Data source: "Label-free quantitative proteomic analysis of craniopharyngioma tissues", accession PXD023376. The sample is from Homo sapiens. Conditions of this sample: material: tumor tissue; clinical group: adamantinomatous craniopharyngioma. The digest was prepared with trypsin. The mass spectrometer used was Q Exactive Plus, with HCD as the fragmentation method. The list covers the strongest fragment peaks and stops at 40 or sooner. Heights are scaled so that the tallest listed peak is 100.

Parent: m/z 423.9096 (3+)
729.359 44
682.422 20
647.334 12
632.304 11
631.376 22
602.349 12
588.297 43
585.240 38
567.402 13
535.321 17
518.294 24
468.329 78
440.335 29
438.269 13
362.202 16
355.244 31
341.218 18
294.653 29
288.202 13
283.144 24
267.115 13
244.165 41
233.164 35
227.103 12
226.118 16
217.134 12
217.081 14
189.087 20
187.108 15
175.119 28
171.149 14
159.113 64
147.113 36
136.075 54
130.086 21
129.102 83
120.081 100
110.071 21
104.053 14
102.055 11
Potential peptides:
  RVVIVDPETNK (very high, 99%)
Mods: none | Precursor error: -1.5 ppm | Bonds covered: 6 of 10 | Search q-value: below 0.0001 | Observed mass: 1268.707 Da
Assignments:
147.113,y1+
362.202,y3+
588.297,y5+
294.653,y5++
355.244,b3+
468.329,b4+
567.402,b5+
682.422,b6+
129.102,y1-H2O+
130.086,y1-NH3+
120.081,b2-NH3++
440.335,a4+
102.055,imm E